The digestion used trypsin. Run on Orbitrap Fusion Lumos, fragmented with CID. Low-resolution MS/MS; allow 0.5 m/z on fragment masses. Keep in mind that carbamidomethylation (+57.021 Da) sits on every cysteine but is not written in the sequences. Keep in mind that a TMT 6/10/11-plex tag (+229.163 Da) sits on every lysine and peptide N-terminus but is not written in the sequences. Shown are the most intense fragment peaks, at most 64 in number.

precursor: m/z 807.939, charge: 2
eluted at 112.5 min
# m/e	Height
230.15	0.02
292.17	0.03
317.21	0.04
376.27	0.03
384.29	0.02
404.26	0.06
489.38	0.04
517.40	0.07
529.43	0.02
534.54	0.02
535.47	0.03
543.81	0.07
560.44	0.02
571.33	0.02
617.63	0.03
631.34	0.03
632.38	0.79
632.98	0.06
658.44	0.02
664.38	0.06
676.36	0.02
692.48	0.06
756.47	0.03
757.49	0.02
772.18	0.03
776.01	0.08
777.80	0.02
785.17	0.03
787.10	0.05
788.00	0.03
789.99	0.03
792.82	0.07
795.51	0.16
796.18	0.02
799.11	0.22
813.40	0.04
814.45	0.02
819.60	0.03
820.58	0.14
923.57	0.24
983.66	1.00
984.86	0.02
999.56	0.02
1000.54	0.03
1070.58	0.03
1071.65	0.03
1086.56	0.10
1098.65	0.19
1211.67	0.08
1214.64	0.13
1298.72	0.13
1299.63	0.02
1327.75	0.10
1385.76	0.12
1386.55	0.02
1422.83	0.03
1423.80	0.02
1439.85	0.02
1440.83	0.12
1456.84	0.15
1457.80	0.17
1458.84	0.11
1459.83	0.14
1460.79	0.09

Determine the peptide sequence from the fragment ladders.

The 2+ precursor ion, m/z 807.939, has neutral mass 1613.863 Da.

Starting from water plus a proton (19.018), the y series reads from the C-terminus:
y ion 529.43: +510.41 = a gap of unknown composition
y ion 692.48: +163.05 = Y
y ion 820.58: +128.10 = Q
y ion 983.66: +163.08 = Y
y ion 1098.65: +114.99 = D
y ion 1211.67: +113.02 = L/I
y ion 1298.72: +87.05 = S
MH+ - last y ion: 316.15 = S with the terminal +229.16

b series, N-terminal residue first, counted from a proton (1.007):
b1 317.21: +316.20 = S with the terminal +229.16
b2 404.26: +87.05 = S
b3 517.40: +113.14 = L/I
b4 632.38: +114.98 = D
b5 795.51: +163.13 = Y
b6 923.57: +128.06 = Q
b7 1086.56: +162.99 = Y
b8 1214.64: +128.08 = Q
b9 1327.75: +113.11 = L/I
b10 1440.83: +113.08 = L/I
Gap between the last b ion and the whole peptide (MH+, less water): 156.03 = R

The match is the peptide SSIDYQYQLLR. Its calculated mass is 1613.862 Da. The ladders do not distinguish L from I.

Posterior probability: 99%
Labelled peaks: y4 = 529.43, y5 = 692.48, y6 = 820.58, y7 = 983.66, y8 = 1098.65, y9 = 1211.67, y10 = 1298.72, b1 = 317.21, b2 = 404.26, b3 = 517.40, b4 = 632.38, b5 = 795.51, b6 = 923.57, b7 = 1086.56, b8 = 1214.64, b9 = 1327.75, b10 = 1440.83, y3-NH3 = 384.29, b10-H2O = 1422.83, a2 = 376.27, a3 = 489.38, p-H2O++ = 799.11, y7 13C = 984.86, y10 13C = 1299.63